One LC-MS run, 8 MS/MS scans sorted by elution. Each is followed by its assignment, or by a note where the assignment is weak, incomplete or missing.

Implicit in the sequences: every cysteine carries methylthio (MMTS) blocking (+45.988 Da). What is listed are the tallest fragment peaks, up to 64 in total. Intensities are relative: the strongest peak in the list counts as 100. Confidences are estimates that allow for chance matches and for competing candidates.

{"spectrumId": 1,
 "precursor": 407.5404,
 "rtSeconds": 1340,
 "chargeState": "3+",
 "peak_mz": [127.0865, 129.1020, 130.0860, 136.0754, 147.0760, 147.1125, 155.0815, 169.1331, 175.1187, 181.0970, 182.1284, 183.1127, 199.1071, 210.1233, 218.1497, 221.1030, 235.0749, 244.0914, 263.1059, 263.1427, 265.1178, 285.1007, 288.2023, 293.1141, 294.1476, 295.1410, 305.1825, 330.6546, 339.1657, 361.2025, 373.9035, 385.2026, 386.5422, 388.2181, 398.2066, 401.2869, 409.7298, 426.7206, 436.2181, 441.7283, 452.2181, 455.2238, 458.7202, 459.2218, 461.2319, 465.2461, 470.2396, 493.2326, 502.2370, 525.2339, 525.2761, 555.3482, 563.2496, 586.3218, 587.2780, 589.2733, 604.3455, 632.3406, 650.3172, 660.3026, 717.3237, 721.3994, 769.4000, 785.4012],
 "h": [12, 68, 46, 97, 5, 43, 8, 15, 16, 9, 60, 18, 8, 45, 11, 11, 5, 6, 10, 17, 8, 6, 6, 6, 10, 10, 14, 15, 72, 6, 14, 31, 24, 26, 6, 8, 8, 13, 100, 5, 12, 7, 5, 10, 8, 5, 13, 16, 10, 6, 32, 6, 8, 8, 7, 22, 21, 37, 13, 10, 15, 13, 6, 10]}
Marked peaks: {"129.1020": "y1-H2O", "130.0860": "y1-NH3", "147.1125": "y1", "210.1233": "b2-H2O", "218.1497": "y2", "235.0749": "int M[Oxidation]S", "263.1427": "y5-CH4SO++", "285.1007": "int HM[Oxidation]", "295.1410": "y5++", "305.1825": "y3", "339.1657": "b3", "385.2026": "b7++", "388.2181": "y4-CH4SO", "409.7298": "y8-CH4SO++", "436.2181": "b4", "441.7283": "y8++", "452.2181": "y4", "458.7202": "b8++", "493.2326": "b9-H2O++", "502.2370": "b9++", "525.2761": "y5-CH4SO", "589.2733": "y5", "604.3455": "a6", "632.3406": "b6", "721.3994": "y7-CH4SO", "769.4000": "b7", "785.4012": "y7"}
Best hit: QVE[Dehydrated]PPVHM[Oxidation]SAK, probability 0.85; alternatively something else, probability 0.15
Calculated monoisotopic mass: 1219.6019 Da
Matched intensity: 58%
Organism: Marchantia polymorpha
Observed mass: 1219.599 Da

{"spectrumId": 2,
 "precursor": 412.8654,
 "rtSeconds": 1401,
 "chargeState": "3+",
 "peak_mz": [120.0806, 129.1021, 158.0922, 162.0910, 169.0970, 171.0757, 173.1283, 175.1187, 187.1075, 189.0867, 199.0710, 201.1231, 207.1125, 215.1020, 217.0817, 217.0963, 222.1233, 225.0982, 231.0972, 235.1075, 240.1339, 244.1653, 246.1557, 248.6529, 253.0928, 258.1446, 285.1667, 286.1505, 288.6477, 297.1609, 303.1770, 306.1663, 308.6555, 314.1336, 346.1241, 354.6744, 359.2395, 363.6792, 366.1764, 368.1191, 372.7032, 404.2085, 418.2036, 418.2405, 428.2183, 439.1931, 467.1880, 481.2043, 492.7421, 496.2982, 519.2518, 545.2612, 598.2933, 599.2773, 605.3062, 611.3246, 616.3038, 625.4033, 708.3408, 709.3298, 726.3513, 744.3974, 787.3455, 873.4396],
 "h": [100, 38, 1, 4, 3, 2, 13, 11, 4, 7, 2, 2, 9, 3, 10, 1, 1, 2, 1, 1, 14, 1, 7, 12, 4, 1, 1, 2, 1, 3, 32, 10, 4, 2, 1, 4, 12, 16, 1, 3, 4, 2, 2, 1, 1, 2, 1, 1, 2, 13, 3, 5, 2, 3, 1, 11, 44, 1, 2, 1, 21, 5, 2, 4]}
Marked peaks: {"120.0806": "imm F", "158.0922": "y1-NH3", "175.1187": "y1", "189.0867": "int SE-CO", "199.0710": "int SE-H2O", "207.1125": "a2", "217.0817": "int SE", "217.0963": "b2-H2O", "235.1075": "b2", "240.1339": "int EK-H2O", "258.1446": "int EK", "285.1667": "y2-H2O", "286.1505": "y2-NH3", "303.1770": "y2", "308.6555": "y5++", "314.1336": "int PTD", "346.1241": "int SEE", "372.7032": "y6++", "418.2036": "y3", "428.2183": "y7-H2O++", "492.7421": "y8-H2O++", "519.2518": "y4", "545.2612": "y9++", "598.2933": "y5-H2O", "599.2773": "y5-NH3", "616.3038": "y5", "744.3974": "y6", "873.4396": "y7"}
Best hit: FSEEKPTDQR, probability 0.99
Calculated monoisotopic mass: 1235.5782 Da
Matched intensity: 57%
Observed mass: 1235.574 Da

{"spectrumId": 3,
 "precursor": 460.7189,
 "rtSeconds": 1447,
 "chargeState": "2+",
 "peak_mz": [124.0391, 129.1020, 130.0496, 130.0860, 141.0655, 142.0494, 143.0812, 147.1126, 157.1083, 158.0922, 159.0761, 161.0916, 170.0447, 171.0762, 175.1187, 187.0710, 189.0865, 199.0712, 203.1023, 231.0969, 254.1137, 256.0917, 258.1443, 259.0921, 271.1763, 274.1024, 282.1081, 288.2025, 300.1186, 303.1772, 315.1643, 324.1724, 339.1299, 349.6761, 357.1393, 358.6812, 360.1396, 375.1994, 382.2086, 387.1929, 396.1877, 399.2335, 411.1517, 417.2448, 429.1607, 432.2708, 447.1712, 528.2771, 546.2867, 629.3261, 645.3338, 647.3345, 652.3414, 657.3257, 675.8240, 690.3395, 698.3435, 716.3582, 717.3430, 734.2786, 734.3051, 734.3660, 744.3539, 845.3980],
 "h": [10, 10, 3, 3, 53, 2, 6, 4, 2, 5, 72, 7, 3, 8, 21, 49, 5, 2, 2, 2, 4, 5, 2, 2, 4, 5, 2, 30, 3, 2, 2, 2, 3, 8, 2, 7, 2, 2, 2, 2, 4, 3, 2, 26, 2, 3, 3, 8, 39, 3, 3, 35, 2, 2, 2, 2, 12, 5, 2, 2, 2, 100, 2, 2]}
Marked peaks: {"157.1083": "y1-H2O", "158.0922": "y1-NH3", "159.0761": "a2", "161.0916": "int ST-CO", "171.0762": "int ST-H2O", "175.1187": "y1", "187.0710": "b2", "189.0865": "int ST", "203.1023": "int TE-CO", "231.0969": "int TE", "256.0917": "b3-H2O", "259.0921": "int EE", "271.1763": "y2-NH3", "274.1024": "b3", "288.2025": "y2", "315.1643": "y5-H2O++", "324.1724": "y5++", "357.1393": "b4-H2O", "358.6812": "y6-H2O++", "360.1396": "int TEE", "399.2335": "y3-H2O", "417.2448": "y3", "447.1712": "int ESTE", "528.2771": "y4-H2O", "546.2867": "y4", "629.3261": "y5-H2O", "647.3345": "y5", "716.3582": "y6-H2O", "717.3430": "y6-NH3", "734.3660": "y6", "845.3980": "y7-H2O"}
Best hit: GESTEELR, probability 0.99
Calculated monoisotopic mass: 919.4247 Da
Matched intensity: 74%
Observed mass: 919.423 Da

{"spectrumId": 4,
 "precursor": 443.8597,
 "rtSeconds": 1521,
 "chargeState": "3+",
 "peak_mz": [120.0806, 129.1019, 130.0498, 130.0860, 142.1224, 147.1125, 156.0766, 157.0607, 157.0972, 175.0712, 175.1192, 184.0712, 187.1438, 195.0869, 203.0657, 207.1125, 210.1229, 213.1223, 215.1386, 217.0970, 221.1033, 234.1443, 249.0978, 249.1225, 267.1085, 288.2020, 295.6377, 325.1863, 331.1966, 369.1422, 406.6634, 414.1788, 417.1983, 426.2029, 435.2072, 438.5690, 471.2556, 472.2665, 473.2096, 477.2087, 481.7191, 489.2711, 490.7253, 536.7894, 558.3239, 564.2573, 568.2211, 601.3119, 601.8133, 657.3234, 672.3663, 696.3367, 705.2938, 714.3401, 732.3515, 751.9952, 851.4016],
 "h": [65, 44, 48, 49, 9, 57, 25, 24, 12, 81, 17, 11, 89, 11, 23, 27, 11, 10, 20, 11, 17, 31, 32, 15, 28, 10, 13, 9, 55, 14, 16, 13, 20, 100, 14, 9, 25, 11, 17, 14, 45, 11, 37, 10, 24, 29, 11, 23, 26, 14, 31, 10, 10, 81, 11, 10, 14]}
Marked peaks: nothing assigned
Best hit: not identified
Observed mass: 1328.557 Da

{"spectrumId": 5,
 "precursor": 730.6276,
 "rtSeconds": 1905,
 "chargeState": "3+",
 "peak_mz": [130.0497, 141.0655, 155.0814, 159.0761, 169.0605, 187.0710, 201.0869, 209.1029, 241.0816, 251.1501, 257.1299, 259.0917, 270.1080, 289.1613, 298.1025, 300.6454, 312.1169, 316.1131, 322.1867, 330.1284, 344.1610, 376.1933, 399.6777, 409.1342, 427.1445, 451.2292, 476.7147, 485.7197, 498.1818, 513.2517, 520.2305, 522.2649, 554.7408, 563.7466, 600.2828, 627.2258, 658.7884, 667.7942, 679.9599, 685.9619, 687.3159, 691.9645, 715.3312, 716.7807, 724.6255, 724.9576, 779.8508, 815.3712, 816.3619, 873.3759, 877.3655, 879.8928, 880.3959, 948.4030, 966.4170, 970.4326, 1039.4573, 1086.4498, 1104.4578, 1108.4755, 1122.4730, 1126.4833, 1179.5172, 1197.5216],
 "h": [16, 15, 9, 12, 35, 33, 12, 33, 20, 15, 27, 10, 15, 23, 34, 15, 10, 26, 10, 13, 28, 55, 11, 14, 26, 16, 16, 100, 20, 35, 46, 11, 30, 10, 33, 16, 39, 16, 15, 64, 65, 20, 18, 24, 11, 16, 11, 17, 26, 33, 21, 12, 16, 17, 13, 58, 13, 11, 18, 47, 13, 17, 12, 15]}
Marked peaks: {"155.0814": "int PG", "159.0761": "a2", "169.0605": "b2-H2O", "187.0710": "b2", "201.0869": "int EA", "209.1029": "int HA", "241.0816": "int EE-H2O", "251.1501": "int LH", "257.1299": "y5++", "259.0917": "int EE", "289.1613": "y3", "298.1025": "b3-H2O", "300.6454": "y6++", "312.1169": "int EEA-H2O", "316.1131": "b3", "322.1867": "int LHA", "330.1284": "int EEA", "344.1610": "y7++", "376.1933": "y4", "399.6777": "y8-H2O++", "427.1445": "b4-H2O", "451.2292": "int AELH", "476.7147": "y10-H2O++", "485.7197": "y10++", "498.1818": "b5-H2O", "513.2517": "y5", "520.2305": "y11-H3PO4++", "563.7466": "y12-H3PO4++", "600.2828": "y6", "627.2258": "b6-H2O", "667.7942": "y14-H3PO4++", "687.3159": "y7", "716.7807": "y14++", "724.6255": "parent-H2O+++", "724.9576": "parent-NH3+++", "816.3619": "y8", "873.3759": "y9", "877.3655": "b8-H2O", "948.4030": "b9-H2O", "966.4170": "b9", "970.4326": "y10", "1039.4573": "y11-H3PO4", "1122.4730": "b11-H3PO4", "1126.4833": "y12-H3PO4", "1197.5216": "y13-H3PO4"}
Best hit: EGEEAELHASS[Phospho]PGESSHSGGR, probability 0.98
Calculated monoisotopic mass: 2188.8658 Da
Matched intensity: 74%
Organism: Marchantia polymorpha
Observed mass: 2188.861 Da

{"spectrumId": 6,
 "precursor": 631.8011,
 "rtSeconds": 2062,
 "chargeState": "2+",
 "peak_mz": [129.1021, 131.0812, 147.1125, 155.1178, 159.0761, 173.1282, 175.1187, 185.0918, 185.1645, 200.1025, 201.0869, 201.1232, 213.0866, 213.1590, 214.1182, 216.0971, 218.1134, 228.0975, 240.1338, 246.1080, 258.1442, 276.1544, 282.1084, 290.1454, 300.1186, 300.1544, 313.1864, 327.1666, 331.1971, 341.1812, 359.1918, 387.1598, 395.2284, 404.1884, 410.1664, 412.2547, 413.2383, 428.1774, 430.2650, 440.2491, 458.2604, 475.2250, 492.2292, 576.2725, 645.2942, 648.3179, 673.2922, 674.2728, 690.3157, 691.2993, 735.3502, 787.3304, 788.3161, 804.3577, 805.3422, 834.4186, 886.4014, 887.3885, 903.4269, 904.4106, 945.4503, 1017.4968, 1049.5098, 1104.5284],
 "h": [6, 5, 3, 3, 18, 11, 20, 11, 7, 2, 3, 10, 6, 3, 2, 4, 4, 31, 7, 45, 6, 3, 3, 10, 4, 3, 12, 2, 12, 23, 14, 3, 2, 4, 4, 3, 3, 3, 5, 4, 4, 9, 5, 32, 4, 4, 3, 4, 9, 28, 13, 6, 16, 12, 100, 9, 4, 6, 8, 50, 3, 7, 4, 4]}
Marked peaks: {"129.1021": "y1-H2O", "147.1125": "y1", "185.0918": "a2", "213.0866": "b2", "258.1442": "y2-H2O", "276.1544": "y2", "282.1084": "b3-H2O", "300.1186": "b3", "410.1664": "b4-H2O", "428.1774": "b4", "492.2292": "y4", "648.3179": "y6", "735.3502": "y7", "834.4186": "y8", "945.4503": "y9-NH3", "1049.5098": "y10"}
Best hit: DPSQVSGVSEEK at M+1, probability 0.90
Calculated monoisotopic mass: 1260.5834 Da
Matched intensity: 13%
Organism: Marchantia polymorpha
Observed mass: 1261.588 Da (M+1 peak)

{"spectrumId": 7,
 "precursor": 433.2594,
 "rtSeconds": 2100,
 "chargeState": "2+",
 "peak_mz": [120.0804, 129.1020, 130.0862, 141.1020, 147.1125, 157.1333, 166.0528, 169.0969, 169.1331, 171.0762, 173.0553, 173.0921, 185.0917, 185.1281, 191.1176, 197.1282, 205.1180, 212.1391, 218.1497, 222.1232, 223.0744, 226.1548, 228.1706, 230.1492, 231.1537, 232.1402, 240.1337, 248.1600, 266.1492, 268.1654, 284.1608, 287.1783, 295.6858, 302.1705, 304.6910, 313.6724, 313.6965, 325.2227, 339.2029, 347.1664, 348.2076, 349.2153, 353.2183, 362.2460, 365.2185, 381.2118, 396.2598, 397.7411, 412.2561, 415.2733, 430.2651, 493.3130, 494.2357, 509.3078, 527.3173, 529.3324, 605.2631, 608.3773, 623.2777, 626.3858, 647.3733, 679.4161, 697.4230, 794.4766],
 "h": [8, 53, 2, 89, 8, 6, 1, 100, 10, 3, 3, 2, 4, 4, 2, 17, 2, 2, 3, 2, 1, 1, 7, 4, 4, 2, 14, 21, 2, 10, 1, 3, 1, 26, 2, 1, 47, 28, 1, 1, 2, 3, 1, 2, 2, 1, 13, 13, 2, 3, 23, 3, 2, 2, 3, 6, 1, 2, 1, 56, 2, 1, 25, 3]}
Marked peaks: {"141.1020": "a2", "169.0969": "b2", "169.1331": "int PV-CO", "185.0917": "int PS", "197.1282": "int PV", "205.1180": "y2", "212.1391": "a3", "222.1232": "b3-H2O", "226.1548": "int KP", "228.1706": "int VK", "240.1337": "b3", "266.1492": "int PAP", "268.1654": "int APV", "284.1608": "y3-H2O", "302.1705": "y3", "304.6910": "y6-H2O++", "313.6965": "y6++", "325.2227": "int PVK", "349.2153": "y7++", "365.2185": "int PAPV", "396.2598": "int APVK", "397.7411": "y8++", "412.2561": "y4-H2O", "430.2651": "y4", "493.3130": "int PAPVK", "509.3078": "int PVKPS", "529.3324": "y5", "608.3773": "y6-H2O", "626.3858": "y6", "679.4161": "y7-H2O", "697.4230": "y7", "794.4766": "y8"}
Best hit: APAPVKPSV, probability 0.99
Calculated monoisotopic mass: 864.5069 Da
Matched intensity: 77%
Organism: Marchantia polymorpha
Observed mass: 864.504 Da

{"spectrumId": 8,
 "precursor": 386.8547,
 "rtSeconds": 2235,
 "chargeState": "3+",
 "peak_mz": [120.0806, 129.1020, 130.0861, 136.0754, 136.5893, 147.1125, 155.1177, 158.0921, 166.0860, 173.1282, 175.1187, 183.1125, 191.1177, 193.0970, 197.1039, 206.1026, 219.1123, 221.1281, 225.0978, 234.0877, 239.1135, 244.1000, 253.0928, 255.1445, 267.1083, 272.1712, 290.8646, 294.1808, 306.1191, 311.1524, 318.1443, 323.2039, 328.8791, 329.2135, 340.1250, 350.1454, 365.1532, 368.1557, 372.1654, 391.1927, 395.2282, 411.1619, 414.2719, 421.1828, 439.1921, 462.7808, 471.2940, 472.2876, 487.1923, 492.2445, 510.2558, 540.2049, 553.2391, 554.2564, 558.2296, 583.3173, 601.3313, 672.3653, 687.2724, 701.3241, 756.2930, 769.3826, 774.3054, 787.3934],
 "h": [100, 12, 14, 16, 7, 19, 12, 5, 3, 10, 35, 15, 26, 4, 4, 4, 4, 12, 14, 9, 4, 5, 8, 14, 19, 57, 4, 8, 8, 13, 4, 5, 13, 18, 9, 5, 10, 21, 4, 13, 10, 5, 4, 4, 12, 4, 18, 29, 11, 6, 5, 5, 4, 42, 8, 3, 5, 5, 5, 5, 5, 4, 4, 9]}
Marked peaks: {"120.0806": "imm F", "136.5893": "y2++", "158.0921": "y1-NH3", "175.1187": "y1", "197.1039": "int SH-CO", "225.0978": "int SH", "244.1000": "b4++", "253.0928": "int HD", "255.1445": "y2-NH3", "272.1712": "y2", "340.1250": "int SHD", "372.1654": "b3", "411.1619": "int SHDA", "472.2876": "y4", "487.1923": "b4", "558.2296": "b5", "583.3173": "y5-H2O", "601.3313": "y5", "672.3653": "y6", "687.2724": "b6", "756.2930": "b7-H2O", "769.3826": "y7-H2O", "774.3054": "b7", "787.3934": "y7"}
Best hit: FSHDAESLPR, probability 0.99
Calculated monoisotopic mass: 1157.5465 Da
Matched intensity: 45%
Observed mass: 1157.542 Da

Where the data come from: Species: Marchantia polymorpha. The digestion used trypsin. Measured on Orbitrap Exploris 480 (HCD).